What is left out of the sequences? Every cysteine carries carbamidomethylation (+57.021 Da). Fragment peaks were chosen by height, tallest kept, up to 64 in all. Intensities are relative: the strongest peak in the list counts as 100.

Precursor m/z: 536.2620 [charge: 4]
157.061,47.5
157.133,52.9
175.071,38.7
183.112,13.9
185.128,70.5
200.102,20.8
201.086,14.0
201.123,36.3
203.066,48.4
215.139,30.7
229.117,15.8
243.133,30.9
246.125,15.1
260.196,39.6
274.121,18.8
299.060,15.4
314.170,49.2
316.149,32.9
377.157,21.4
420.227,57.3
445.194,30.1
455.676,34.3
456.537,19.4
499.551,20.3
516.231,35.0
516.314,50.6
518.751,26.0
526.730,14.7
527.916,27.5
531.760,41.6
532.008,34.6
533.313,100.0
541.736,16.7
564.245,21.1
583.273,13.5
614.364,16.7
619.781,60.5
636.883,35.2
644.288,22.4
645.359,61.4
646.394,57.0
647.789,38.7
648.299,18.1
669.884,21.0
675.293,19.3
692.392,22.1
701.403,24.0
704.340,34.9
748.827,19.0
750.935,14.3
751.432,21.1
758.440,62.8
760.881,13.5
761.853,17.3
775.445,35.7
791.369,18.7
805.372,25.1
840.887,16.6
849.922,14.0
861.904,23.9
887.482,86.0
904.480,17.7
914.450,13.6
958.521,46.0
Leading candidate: SDLEAQVESLKEELLCLK with a calcium ion in place of two protons (+37.947 Da) (unlocalised)
Match probability: 0.45
Could also be: SDLEAQVESLKEELICLK and a calcium ion in place of two protons (+37.947 Da), position not fixed by the fragments, probability 0.45
Leucine and isoleucine cannot be told apart here.
Explained peaks for the leading candidate: 260.20 (y2), 420.23 (y3), 533.31 (y4), 646.39 (y5), 775.45 (y6), 904.48 (y7), 203.07 (b2), 316.15 (b3), 445.19 (b4), 516.23 (b5), 644.29 (b6), 619.78 (b11(2+)), 748.83 (b13(2+)), 805.37 (b14(2+)), 861.90 (b15(2+)), 675.29 (b12-H2O(2+)), 175.07 (a2), 531.76 (prec-H2O(4+)), 532.01 (prec-NH3(4+)), 314.17 (internal LEA)

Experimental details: The sample was taken from Homo sapiens. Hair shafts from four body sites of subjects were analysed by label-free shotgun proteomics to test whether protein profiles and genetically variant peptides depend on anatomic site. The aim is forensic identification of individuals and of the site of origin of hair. Enzyme: trypsin. The instrument in this experiment was Q Exactive; ions were fragmented by HCD.